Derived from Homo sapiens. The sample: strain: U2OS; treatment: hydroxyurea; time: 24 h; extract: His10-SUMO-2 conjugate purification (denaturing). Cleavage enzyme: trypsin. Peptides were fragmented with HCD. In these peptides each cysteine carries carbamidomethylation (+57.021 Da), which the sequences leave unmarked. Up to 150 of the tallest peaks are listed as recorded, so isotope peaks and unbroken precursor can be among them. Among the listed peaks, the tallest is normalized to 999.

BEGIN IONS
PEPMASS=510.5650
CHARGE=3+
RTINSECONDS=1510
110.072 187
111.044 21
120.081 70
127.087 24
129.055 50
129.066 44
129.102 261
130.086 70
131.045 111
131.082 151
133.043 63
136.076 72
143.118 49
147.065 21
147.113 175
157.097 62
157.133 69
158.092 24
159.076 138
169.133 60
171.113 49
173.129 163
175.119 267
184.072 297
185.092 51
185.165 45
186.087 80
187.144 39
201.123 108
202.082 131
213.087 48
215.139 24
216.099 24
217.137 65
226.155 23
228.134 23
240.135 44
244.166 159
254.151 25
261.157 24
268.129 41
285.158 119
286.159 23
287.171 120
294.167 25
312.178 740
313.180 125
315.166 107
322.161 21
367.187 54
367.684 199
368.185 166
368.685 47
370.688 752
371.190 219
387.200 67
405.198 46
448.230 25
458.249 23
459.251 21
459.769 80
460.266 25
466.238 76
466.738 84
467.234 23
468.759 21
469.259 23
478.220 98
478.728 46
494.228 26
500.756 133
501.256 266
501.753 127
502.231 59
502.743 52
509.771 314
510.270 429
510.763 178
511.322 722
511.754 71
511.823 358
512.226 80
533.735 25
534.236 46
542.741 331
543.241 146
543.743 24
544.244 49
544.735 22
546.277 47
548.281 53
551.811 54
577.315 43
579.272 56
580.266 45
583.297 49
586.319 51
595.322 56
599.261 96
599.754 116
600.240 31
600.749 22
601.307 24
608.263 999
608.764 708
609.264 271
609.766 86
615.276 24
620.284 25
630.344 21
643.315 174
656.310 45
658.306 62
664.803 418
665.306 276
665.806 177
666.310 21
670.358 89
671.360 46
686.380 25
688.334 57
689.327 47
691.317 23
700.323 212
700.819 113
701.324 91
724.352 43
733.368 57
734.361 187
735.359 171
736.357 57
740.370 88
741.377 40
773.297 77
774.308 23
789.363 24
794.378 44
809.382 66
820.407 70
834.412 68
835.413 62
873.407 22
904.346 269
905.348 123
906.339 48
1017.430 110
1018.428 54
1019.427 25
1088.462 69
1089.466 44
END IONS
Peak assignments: 175.119 -> y1 +R, 312.178 -> y2 +H, 478.220 -> y7++, 542.741 -> y8++ +E, 608.263 -> y9++ +M, 664.803 -> y10++ +I, 700.323 -> y11++ +A, 131.045 -> b1 +(carb)-S, 202.082 -> b2 +A, 315.166 -> b3 +I, 158.092 -> y1-NH3, 294.167 -> y2-H2O, 533.735 -> y8-H2O++, 599.261 -> y9-H2O++, 599.754 -> y9-NH3++, 691.317 -> y11-H2O++, 184.072 -> b2-H2O, 287.171 -> a3, 110.072 -> H immonium, 313.180 -> y2 iso1, 543.241 -> y8++ iso1, 543.743 -> y8++ iso2, 608.764 -> y9++ iso1, 609.264 -> y9++ iso2, 609.766 -> y9++ iso3, 665.306 -> y10++ iso1, 665.806 -> y10++ iso2, 666.310 -> y10++ iso3, 700.819 -> y11++ iso1, 701.324 -> y11++ iso2
Peptide call: (carb)-SAIMEENERDHR
Assignment confidence: 0.99
Chemical formula: C59H96N22O24S | Calculated monoisotopic mass: 1528.6689 Da | Explained intensity: 38% | Backbone bonds with an ion: 7 of 11 | Species: Homo sapiens | Measured neutral mass: 1528.673 Da